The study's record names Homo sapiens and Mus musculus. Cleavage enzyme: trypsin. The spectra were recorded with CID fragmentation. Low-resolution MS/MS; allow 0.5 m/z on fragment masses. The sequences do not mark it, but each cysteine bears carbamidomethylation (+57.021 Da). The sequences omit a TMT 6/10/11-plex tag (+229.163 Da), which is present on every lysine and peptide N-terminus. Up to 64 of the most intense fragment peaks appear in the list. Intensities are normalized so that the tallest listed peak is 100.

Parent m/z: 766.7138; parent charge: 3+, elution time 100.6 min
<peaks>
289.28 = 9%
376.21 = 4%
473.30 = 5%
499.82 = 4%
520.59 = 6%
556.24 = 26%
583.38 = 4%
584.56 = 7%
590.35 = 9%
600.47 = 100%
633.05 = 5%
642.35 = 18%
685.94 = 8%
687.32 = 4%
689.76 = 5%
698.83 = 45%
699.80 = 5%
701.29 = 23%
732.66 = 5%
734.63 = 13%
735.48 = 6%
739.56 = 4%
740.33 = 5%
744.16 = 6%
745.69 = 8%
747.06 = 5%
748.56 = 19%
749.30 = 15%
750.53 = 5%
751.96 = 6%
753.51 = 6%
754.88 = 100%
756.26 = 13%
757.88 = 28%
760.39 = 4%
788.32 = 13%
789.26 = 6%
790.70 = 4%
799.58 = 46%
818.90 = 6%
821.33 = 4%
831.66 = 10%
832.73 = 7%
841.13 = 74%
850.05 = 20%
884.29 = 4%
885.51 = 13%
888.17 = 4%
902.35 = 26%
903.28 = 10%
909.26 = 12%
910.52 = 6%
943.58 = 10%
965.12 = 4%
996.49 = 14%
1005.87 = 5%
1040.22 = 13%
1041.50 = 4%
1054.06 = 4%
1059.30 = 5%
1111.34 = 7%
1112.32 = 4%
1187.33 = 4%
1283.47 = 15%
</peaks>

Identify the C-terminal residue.
R (arginine).

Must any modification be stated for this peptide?
Negative.

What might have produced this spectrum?
QTESSFMAGDINSTPTLNR
Match probability: 99%

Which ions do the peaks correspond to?
- y_2, 289.28
- y_5, 600.47
- y_6, 701.29
- y_7, 788.32
- y_8, 902.35
- b_6, 909.26
- b_7, 1040.22
- b_8, 1111.34
- b_8++, 556.24
- b_10, 1283.47
- b_10++, 642.35
- b_11++, 698.83
- b_12++, 756.26
- b_13++, 799.58
- b_14++, 850.05
- y_8-H2O, 884.29
- b_11-H2O++, 689.76
- b_14-H2O++, 841.13
- b_17-H2O++, 996.49
- y_7 13C, 789.26
- y_8 13C, 903.28
- b_8 13C, 1112.32

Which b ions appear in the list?
b6, b7, b8, b10, b11, b12, b13 and b14.

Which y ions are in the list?
y2, y5, y6, y7 and y8.

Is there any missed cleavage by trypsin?
Count: 0.